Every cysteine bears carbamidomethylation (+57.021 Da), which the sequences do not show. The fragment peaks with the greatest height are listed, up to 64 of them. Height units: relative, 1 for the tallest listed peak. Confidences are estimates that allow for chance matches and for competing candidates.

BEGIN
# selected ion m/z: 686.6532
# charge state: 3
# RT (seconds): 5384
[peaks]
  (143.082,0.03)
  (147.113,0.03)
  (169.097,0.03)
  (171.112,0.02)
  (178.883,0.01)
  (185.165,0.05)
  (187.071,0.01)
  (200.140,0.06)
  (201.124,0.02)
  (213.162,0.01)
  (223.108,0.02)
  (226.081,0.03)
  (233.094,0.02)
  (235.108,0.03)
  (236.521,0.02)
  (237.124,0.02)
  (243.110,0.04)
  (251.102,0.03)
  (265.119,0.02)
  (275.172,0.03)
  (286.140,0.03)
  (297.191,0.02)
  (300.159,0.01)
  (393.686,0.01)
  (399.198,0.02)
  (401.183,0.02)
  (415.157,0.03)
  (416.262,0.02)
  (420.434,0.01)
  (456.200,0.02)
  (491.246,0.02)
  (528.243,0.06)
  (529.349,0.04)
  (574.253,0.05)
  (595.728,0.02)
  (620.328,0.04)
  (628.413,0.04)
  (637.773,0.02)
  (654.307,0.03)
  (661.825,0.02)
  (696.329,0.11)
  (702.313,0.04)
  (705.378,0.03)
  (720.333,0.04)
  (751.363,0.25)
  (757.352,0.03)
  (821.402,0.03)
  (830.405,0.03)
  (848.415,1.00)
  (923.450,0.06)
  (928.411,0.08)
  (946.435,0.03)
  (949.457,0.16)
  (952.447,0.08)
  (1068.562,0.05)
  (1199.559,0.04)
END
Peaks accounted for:
ion	m/z
y1	147.113
internal-PA	169.097
y2-H2O	200.140
y2-NH3	201.124
internal-YS-CO	223.108
b2-NH3	226.081
internal-YS-H2O	233.094
internal-AY	235.108
y5-H2O^2+	237.124
b2	243.110
internal-YS	251.102
internal-YT	265.119
y3	275.172
internal-GDL	286.140
b4	415.157
y5	491.246
b5	528.243
internal-PPYTD	574.253
y6	654.307
b7	696.329
y7	751.363
y14-NH3^2+	757.352
y8-H2O	830.405
y8	848.415
b9-H2O	928.411
b9	946.435
y9	949.457
y11	1199.559
Proposed peptide: NQGDLPAYSYTPPYTDGAK (99%)
Modifications: none
Precursor error: -0.0 ppm
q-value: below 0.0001
Order taken from the database: N1-Q2, G3-D4, P6-A7, T15-D16, G17-A18

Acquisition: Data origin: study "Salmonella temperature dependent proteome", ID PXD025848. The biological material was derived from Salmonella enterica subsp. enterica serovar Typhimurium str. 14028S. Experimental condition: strain: 14028s (NCTC 12023); genotype: wild type; material: whole cell lysate; treatment: growth temperature 20 °C; medium: LB medium. Digestion enzyme: trypsin. Spectra were acquired on Q Exactive.